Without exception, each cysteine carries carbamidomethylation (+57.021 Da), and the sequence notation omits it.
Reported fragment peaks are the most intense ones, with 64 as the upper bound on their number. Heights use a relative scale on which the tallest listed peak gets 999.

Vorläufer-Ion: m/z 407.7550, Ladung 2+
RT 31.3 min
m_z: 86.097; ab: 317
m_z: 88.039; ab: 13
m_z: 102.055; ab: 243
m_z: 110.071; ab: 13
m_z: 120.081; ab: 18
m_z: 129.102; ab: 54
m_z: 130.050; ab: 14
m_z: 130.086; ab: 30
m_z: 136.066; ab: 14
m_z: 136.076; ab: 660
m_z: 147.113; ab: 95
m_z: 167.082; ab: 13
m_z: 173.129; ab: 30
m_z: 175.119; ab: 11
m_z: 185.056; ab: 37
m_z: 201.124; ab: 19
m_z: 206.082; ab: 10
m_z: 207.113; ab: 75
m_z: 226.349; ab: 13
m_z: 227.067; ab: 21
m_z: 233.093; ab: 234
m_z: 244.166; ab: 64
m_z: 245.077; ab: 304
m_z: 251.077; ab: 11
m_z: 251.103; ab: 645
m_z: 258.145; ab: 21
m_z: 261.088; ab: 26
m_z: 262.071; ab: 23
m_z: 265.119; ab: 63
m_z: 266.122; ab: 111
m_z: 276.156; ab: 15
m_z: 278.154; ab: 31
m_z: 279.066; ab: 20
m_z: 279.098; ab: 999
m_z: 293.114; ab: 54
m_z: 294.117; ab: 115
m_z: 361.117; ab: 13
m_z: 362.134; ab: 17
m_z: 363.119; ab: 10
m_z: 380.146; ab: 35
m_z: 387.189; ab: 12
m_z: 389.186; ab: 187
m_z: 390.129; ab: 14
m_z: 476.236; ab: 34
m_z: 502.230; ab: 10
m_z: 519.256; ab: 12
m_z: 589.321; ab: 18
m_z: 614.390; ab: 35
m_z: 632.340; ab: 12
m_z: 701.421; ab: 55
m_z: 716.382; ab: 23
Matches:
1. LSSGLLPK 90%
Modifications: none
Elemental formula: C37H67N9O11
Calculated mass: 813.4960 Da
Error: -0.7 ppm
Explained intensity: 14%
Protein match: Microtubule-associated serine/threonine-protein kinase 4 (MAST4, O15021)
Residues: 971-978
Species: Homo sapiens
Order not fixed by the main ion series: S3-L6
Peak labels: {"Imm-L/I": 86.10, "y1-H2O+": 129.10, "y1-NH3+": 130.09, "y1+": 147.11, "a2+": 173.13, "b2+": 201.12, "y2+": 244.17, "y6+": 614.39, "y7+": 701.42}

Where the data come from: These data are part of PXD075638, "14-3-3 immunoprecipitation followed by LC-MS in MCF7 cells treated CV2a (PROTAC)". The sample originates from Homo sapiens. Sample details: strain: MCF7; material: cells; extract: pan-14-3-3 immunoprecipitation. Digestion of the proteins employed trypsin. How were the spectra acquired? On Orbitrap Exploris 480, using HCD.